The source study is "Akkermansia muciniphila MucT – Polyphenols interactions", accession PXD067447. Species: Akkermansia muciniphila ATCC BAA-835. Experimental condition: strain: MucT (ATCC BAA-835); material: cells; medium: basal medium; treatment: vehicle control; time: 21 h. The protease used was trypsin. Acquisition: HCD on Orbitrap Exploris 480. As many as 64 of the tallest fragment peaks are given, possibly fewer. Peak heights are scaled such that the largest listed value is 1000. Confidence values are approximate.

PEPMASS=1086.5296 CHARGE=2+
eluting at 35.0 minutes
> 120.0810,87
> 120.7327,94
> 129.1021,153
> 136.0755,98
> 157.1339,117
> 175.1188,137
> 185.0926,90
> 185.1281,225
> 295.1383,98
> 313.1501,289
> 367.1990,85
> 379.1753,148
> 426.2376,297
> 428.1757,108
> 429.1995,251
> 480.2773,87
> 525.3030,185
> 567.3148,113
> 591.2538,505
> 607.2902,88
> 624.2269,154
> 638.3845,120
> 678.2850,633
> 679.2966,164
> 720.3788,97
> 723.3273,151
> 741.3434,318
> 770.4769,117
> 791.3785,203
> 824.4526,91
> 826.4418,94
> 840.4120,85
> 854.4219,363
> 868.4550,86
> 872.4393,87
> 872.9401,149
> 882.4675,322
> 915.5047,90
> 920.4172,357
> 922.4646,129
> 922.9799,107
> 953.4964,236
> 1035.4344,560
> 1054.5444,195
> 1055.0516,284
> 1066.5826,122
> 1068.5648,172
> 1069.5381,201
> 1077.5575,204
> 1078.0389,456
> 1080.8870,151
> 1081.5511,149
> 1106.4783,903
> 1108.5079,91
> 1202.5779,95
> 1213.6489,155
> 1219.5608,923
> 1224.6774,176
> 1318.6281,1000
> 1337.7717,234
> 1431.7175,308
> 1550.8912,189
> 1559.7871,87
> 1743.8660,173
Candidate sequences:
  LAEDPSQIVLADEISPDTCR, 99%
Mods: none | Formula: C91H150N24O35S | Precursor error: +1.4 ppm | Bond coverage: 14 of 19 | Taxon: Akkermansia muciniphila | Neutral mass: 2171.045 Da | Stretches of unproven order: L1-A2, E3-D4, P5-S6, P16-D17, T18-C19
Annotation: 175.1188 is y1, 379.1753 is y3, 591.2538 is y5, 678.2850 is y6, 791.3785 is y7, 920.4172 is y8, 1035.4344 is y9, 1106.4783 is y10, 1219.5608 is y11, 1318.6281 is y12, 1431.7175 is y13, 1559.7871 is y14, 1743.8660 is y16, 872.4393 is y16^2, 185.1281 is b2, 429.1995 is b4, 741.3434 is b7, 854.4219 is b8, 953.4964 is b9, 1066.5826 is b10, 723.3273 is b7-18, 157.1339 is a2, 185.0926 is PS internal, 295.1383 is PSQ-18 internal, 313.1501 is PSQ internal, 426.2376 is PSQI internal, 428.1757 is DPSQ internal, 525.3030 is PSQIV internal, 638.3845 is PSQIVL internal, 872.9401 is y16^2 iso1